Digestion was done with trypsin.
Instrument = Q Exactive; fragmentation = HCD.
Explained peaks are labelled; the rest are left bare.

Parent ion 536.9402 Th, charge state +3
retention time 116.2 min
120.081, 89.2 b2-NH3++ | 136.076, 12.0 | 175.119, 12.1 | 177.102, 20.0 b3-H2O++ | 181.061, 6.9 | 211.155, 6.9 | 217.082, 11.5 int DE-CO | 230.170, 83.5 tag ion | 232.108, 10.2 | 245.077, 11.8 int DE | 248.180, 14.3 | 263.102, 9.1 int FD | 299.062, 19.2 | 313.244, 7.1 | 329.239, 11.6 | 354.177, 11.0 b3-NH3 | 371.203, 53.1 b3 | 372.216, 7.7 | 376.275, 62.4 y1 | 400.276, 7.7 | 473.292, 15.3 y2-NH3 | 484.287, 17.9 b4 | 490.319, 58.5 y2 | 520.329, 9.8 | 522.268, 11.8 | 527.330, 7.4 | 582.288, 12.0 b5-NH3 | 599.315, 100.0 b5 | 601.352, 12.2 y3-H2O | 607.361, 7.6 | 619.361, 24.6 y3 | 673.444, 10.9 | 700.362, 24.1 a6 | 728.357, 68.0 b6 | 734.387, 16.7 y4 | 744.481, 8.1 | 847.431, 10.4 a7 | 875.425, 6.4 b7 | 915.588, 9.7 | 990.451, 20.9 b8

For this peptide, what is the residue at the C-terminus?
Residue: lysine (K).

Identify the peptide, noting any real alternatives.
RVDIDEFDENK[TMT6plex]
How sure: very strong, 99%

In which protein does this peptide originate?
Actin-related protein 2/3 complex subunit 5-like protein (ARPC5L, Q9BPX5), residues 12 to 22.